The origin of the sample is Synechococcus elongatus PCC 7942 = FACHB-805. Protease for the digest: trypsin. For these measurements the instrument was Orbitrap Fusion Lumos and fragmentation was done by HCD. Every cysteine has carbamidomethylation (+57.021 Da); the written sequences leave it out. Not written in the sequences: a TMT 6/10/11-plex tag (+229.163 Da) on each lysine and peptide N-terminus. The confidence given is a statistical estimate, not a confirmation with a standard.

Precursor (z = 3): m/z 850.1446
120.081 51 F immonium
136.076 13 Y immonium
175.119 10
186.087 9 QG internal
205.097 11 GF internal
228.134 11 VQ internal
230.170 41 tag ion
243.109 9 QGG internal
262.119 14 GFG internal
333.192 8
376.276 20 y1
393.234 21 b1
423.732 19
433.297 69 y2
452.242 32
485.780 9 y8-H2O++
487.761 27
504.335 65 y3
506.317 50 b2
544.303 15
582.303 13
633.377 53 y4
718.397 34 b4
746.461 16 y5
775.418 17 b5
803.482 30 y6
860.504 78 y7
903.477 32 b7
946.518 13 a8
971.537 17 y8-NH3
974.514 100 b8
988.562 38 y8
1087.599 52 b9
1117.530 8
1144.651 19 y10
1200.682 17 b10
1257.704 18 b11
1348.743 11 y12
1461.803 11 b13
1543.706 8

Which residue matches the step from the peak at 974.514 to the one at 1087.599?
Taking the difference yields 113.085, in agreement with leucine or isoleucine (L/I), residue mass 113.084.

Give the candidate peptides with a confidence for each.
YLPN[Deamidated]GAGAILGFGVQGGLEAGK
Probability correct: 98%

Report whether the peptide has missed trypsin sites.
None.

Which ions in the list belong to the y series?
y1, y2, y3, y4, y5, y6, y7, y8, y10 and y12.